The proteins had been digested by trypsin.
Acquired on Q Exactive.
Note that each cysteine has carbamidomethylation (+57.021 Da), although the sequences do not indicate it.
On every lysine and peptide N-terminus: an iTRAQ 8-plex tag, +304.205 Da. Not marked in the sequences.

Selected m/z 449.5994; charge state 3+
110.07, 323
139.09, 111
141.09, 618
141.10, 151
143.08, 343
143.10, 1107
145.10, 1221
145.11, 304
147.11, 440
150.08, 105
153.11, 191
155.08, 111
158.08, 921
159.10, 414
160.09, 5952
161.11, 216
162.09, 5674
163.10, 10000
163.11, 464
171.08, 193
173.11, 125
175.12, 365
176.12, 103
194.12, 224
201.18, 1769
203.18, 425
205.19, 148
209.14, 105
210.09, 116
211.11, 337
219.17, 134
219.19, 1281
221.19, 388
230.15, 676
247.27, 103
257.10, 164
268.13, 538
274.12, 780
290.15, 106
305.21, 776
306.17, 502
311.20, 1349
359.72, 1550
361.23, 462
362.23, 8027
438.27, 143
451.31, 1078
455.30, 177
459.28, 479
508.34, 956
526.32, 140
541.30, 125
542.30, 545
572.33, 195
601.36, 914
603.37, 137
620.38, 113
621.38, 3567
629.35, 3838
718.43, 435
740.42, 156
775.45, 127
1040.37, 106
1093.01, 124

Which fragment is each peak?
{"int PP[+15.9949]G": 268.13, "whole tag": 305.21, "y3++": 311.20, "y4++": 359.72, "b1+": 362.23, "y1+": 451.31, "b2+": 459.28, "y2+": 508.34, "b3+": 572.33, "a4+": 601.36, "y3-H2O+": 603.37, "y3+": 621.38, "b4+": 629.35, "y4+": 718.43, "y5+": 775.45}

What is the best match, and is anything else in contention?
GPP[+15.9949]GPP[+15.9949]GK
Confidence: 0.90

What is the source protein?
Collagen alpha-1(XXII) chain (COL22A1, Q8NFW1), residues 1500 to 1507; the same sequence is also encoded elsewhere (other genes: 9).